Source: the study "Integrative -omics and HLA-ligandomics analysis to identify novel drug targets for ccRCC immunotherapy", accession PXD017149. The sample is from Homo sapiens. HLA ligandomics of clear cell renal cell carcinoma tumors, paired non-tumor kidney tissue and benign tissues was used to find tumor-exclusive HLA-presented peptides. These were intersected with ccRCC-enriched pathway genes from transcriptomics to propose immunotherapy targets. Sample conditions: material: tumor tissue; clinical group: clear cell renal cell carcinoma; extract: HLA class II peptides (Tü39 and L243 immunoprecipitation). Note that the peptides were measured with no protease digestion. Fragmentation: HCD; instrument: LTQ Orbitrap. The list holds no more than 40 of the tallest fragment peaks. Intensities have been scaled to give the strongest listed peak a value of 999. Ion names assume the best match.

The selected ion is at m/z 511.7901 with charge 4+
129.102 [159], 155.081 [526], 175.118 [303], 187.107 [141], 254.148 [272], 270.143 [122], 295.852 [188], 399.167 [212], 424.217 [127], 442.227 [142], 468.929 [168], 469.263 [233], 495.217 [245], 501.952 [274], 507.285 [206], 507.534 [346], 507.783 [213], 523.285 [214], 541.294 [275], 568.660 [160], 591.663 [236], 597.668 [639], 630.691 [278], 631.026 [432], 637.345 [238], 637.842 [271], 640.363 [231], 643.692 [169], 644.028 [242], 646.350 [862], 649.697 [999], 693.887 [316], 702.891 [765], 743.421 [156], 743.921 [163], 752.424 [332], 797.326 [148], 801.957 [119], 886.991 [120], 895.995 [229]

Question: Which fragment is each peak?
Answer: 175.118 -> y1+ | 295.852 -> y6+++ | 646.350 -> y10++ | 702.891 -> y11++ | 468.929 -> y11+++ | 752.424 -> y12++ | 501.952 -> y12+++ | 801.957 -> y13++ | 568.660 -> y14+++ | 895.995 -> y15++ | 597.668 -> y15+++ | 630.691 -> y16+++ | 649.697 -> y17+++ | 155.081 -> b2+ | 254.148 -> b3+ | 442.227 -> b5+ | 541.294 -> b6+ | 640.363 -> b7+ | 637.345 -> y10-H2O++ | 637.842 -> y10-NH3++ | 693.887 -> y11-H2O++ | 743.421 -> y12-H2O++ | 886.991 -> y15-H2O++ | 424.217 -> b5-H2O+ | 523.285 -> b6-H2O+ | 507.285 -> precursor-H2O++++ | 507.534 -> precursor-NH3++++ | 187.107 -> internal VS | 469.263 -> y11+++ isotope | 507.783 -> precursor-NH3++++ isotope | 631.026 -> y16+++ isotope | 743.921 -> y12-H2O++ isotope

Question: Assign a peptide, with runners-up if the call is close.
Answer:
* PGVSTVVLGAYDLRRRER (99%)